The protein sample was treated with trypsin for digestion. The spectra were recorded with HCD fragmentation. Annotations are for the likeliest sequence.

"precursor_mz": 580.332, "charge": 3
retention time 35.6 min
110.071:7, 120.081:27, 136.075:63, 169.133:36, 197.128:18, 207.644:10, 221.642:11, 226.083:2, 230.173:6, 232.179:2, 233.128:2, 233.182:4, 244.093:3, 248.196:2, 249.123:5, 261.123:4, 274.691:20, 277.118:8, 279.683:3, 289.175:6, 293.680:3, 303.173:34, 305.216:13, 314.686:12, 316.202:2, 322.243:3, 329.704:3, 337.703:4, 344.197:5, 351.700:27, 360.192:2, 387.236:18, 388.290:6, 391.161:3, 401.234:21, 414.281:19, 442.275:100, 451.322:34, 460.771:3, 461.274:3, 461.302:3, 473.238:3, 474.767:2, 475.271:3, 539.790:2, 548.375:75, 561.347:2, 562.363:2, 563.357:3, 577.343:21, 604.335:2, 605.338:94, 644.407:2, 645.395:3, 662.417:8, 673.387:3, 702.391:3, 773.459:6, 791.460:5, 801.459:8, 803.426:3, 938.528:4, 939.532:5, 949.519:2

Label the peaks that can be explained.
451.322 (y1 +K(tmtpro)), 548.375 (y2 +P), 274.691 (y2^2+), 662.417 (y3 +N), 791.460 (y4 +E), 938.528 (y5 +F), 442.275 (b1 +(tmtpro)-H), 221.642 (b1^2+), 605.338 (b2 +Y), 303.173 (b2^2+), 702.391 (b3 +P), 351.700 (b3^2+), 801.459 (b4 +V), 401.234 (b4^2+), 474.767 (b5^2+ +F), 644.407 (y3-H2O), 645.395 (y3-NH3), 414.281 (a1), 577.343 (a2), 169.133 (int. PV-CO), 197.128 (int. PV), 226.083 (int. EN-H2O), 233.128 (int. YP-CO), 244.093 (int. EN), 249.123 (int. FE-CO), 261.123 (int. YP), 277.118 (int. FE), 344.197 (int. PVF), 360.192 (int. YPV), 391.161 (int. FEN), 473.238 (int. PVFE), 110.071 (imm H), 120.081 (imm F), 136.075 (imm Y), 305.216 (intact tag), 939.532 (y5 iso1)

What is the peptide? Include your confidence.
(tmtpro)-HYPVFENPK(tmtpro) (0.99)

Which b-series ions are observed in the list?
b1, b2, b3, b4 and b5.

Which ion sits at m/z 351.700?
m/z 351.700, ion b3^2+, the first 3 residues (HYP), charge 2+.

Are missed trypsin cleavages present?
The peptide contains none.

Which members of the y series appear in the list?
y1, y2, y3, y4 and y5.